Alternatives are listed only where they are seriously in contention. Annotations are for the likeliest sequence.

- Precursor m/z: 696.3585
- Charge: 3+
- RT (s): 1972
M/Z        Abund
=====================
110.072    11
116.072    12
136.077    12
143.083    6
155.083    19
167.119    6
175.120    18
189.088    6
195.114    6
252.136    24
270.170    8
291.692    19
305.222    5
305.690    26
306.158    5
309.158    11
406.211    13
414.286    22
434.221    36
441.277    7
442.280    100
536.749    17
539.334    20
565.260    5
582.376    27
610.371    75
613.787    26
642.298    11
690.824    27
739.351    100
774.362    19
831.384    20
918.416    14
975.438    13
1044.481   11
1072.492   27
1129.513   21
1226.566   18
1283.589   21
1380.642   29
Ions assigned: 110.072: immonium H, 155.083: internal-PG, 167.119: internal-PP-CO, 175.120: y1, 195.114: internal-PP, 252.136: internal-PPG, 270.170: b2 2+, 305.690: b3 2+, 309.158: internal-PGPG, 406.211: internal-PPGPG, 414.286: a1, 434.221: y3, 442.280: b1, 536.749: y11 2+, 539.334: b2, 565.260: y12 2+, 582.376: a3, 610.371: b3, 613.787: y13 2+, 642.298: y14 2+, 690.824: y15 2+, 739.351: y16 2+, 774.362: y7, 831.384: y8, 918.416: y9, 975.438: y10, 1072.492: y11, 1129.513: y12, 1226.566: y13, 1283.589: y14, 1380.642: y15
Likeliest peptide: [TMTpro]-HPAPPGPGPGSGPGADMQR
ID confidence: 0.99
Mods: a TMTpro tag on the N-terminus; Molecular formula: C83[13C]7H140N26[15N]2O27S; Precursor mass error: +9.5 ppm; Bond coverage: 14 of 18; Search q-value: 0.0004; Protein's organism: Mus musculus; Neutral mass: 2086.054 Da

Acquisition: Derived from Mus musculus. Recorded for this sample: material: whole brain. The peptides result from digestion with trypsin. Instrument: Q Exactive HF-X (fragmentation by HCD).